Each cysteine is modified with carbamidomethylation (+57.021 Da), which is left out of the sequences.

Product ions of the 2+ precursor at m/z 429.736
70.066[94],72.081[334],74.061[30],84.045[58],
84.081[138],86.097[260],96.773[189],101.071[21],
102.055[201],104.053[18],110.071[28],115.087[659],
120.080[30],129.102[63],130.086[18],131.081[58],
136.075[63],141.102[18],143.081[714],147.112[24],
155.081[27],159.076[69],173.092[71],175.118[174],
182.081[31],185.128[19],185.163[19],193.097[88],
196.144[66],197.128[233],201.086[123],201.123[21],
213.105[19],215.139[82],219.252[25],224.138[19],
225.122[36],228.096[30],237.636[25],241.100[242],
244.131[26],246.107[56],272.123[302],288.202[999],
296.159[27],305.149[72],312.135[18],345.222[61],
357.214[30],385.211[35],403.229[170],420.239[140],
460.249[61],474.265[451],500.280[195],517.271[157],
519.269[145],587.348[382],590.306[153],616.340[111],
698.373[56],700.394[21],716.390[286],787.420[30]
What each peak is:
m/z 175.118: y1 +R
m/z 288.202: y2 +I
m/z 403.229: y3 +D
m/z 474.265: y4 +A
m/z 237.636: y4²⁺
m/z 587.348: y5 +I
m/z 716.390: y6 +E
m/z 787.420: y7 +A
m/z 143.081: b2 +AA
m/z 272.123: b3 +E
m/z 385.211: b4 +I
m/z 115.087: a2
m/z 244.131: a3
m/z 357.214: a4
m/z 173.092: int. AE-CO
m/z 185.128: int. IA
m/z 201.086: int. AE
m/z 84.045: Imm-E-H2O
m/z 86.097: Imm-L/I
m/z 102.055: Imm-E
Proposed sequence: AAEIADIR
Assignment confidence: 99%
Modifications: none | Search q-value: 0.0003 | Order not fixed by the main ion series: none

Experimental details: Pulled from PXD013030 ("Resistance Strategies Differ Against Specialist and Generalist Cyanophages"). Recorded for this sample: organism: Synechococcus; treatment: cyanophage infection. Protein digestion was performed with trypsin. Spectra were recorded on Q Exactive using HCD fragmentation.